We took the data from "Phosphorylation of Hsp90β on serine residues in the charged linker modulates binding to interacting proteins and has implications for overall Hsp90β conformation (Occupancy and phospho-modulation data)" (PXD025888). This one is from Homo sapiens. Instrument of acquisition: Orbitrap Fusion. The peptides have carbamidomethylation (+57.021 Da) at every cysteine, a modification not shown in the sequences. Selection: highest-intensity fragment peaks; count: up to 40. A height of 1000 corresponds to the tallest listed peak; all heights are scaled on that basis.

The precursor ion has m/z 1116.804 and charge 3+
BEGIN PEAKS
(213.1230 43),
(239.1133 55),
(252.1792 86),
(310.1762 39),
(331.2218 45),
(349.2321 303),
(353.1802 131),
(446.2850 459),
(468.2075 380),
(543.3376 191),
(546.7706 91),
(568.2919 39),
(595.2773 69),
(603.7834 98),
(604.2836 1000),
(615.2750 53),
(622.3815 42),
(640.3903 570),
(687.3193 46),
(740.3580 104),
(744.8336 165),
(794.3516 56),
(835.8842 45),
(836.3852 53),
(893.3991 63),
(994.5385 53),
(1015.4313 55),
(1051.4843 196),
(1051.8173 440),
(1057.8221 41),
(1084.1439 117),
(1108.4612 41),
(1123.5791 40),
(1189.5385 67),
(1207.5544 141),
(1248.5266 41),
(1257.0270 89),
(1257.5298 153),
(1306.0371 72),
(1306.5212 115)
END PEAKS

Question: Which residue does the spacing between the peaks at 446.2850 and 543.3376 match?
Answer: gap=97.0526; residue=proline (P); residue mass=97.0528

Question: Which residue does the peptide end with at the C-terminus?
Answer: K, lysine.

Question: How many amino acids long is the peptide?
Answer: 29 residues.

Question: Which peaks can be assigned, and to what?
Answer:
y2 +PK[Label:13C(6)15N(2)]: 252.1792
y3 +P: 349.2321
y4 +P: 446.2850
y5 +P: 543.3376
y6 +P: 640.3903
y10: 994.5385
y11 +E: 1123.5791
b3 +R[Label:13C(6)15N(4)]AD: 353.1802
b4 +D: 468.2075
b5 +F: 615.2750
b9^2: 546.7706
b10 +D: 1207.5544
b10^2: 604.2836
y3-H2O: 331.2218
b10-H2O: 1189.5385
b10-H2O^2: 595.2773
b12-H3PO4^2: 687.3193
b13-H3PO4^2: 744.8336
precursor-H3PO4^3: 1084.1439

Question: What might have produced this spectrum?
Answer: R[Label:13C(6)15N(4)]ADDFPVR[Label:13C(6)15N(4)]DDPS[Phospho]DVT[Phospho]DEDEGPAEPPPPPK[Label:13C(6)15N(2)], 99%

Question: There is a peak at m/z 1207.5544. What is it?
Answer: At m/z 1207.5544: b10, corresponding to the first 10 residues (RADDFPVRDD), charge 1+.

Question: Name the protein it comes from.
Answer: Rab-like protein 6 (RABL6, Q3YEC7), residues 585 to 613.

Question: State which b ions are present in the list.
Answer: b3, b4, b5, b9 and b10.